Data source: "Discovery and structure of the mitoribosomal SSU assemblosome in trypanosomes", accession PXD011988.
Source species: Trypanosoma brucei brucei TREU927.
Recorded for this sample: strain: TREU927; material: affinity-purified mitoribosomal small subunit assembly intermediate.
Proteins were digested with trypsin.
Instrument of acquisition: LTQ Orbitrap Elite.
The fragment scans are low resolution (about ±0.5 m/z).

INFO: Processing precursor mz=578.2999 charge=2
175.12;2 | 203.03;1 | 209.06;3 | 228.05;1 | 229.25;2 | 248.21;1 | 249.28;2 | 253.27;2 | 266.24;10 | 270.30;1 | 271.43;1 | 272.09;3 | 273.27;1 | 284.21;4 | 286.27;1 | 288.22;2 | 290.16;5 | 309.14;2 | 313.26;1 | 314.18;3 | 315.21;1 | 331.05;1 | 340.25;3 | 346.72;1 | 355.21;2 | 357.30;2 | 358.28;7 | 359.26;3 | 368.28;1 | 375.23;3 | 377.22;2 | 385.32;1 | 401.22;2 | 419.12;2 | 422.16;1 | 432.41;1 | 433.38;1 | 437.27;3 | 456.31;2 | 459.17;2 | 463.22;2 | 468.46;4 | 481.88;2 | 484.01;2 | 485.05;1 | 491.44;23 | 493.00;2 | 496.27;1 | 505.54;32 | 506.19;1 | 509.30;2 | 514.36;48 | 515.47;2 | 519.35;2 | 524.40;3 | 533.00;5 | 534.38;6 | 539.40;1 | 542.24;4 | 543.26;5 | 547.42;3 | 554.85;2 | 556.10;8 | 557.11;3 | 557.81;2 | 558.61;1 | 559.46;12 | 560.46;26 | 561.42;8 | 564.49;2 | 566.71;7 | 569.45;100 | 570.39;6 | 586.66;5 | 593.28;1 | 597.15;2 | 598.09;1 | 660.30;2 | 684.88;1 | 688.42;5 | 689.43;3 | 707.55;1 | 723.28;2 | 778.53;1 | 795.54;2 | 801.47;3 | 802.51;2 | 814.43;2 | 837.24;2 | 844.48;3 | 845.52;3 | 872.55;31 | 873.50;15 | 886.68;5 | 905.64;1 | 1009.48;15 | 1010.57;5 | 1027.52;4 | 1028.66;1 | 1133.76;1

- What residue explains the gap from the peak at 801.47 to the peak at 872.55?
  The distance between the peaks is 71.08, which fits the residue mass of alanine (A), 71.04.

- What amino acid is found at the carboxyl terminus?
  K (lysine).

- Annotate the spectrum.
  284.21 y2 +HK | 355.21 y3 +A | 468.46 y4 +L | 886.68 y7 +C(cam)EE | 559.46 b4 | 688.42 b5 +E | 801.47 b6 +L | 872.55 b7 +A | 1009.48 b8 +H | 505.54 b8(2+) | 266.24 y2-H2O | 253.27 b2-NH3 | 542.24 b4-NH3 | 569.45 precursor-H2O(2+) | 689.43 b5 13C | 802.51 b6 13C | 873.50 b7 13C | 1010.57 b8 13C

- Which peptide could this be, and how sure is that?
  LRC(cam)EELAHK
Confidence: very strong, 98%

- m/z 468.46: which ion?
  The ion observed at m/z 468.46 is y4. It represents the last 4 residues (LAHK), charge 1+.

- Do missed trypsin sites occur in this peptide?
  1: after R2.

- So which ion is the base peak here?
  The ion precursor-H2O(2+) gives the peak at m/z 569.45; it corresponds to the whole peptide after loss of water.

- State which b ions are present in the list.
  b4, b5, b6, b7 and b8.